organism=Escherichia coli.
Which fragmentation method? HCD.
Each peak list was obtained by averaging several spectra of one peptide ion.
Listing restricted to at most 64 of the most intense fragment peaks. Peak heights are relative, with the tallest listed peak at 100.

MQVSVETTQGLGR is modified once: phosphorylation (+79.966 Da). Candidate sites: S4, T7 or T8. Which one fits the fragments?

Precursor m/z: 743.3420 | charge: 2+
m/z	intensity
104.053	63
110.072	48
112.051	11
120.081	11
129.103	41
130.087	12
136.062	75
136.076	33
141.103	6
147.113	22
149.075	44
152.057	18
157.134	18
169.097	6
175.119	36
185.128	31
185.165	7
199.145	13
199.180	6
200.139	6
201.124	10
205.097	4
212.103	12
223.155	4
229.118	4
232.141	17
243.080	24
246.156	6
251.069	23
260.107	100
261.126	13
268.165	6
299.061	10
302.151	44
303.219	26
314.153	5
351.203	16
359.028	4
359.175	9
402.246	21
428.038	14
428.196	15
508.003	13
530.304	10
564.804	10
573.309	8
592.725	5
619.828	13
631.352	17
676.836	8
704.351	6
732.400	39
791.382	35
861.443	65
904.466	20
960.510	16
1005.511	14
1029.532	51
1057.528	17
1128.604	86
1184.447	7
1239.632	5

Modified at S4: MQVS[Phospho]VETTQGLGR. When tested against y7 at 732.400, y8 at 861.443 and y9 at 960.510, the placement at S4 holds and the placement at T7 does not. Putting the modification on S4 matches y6 at 631.352, y7 at 732.400 and y8 at 861.443; putting it on T8 does not.

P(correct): 0.99
Assigned peaks: 104.053 (M immonium), 175.119 (y1), 201.124 (int VE-CO), 229.118 (int VE), 232.141 (y2), 243.080 (b2-NH3), 260.107 (b2), 359.175 (b3), 402.246 (y4), 428.196 (b4-H3PO4), 530.304 (y5), 564.804 (y11-H3PO4 2+), 631.352 (y6), 732.400 (y7), 861.443 (y8), 960.510 (y9), 1029.532 (y10-H3PO4), 1128.604 (y11-H3PO4)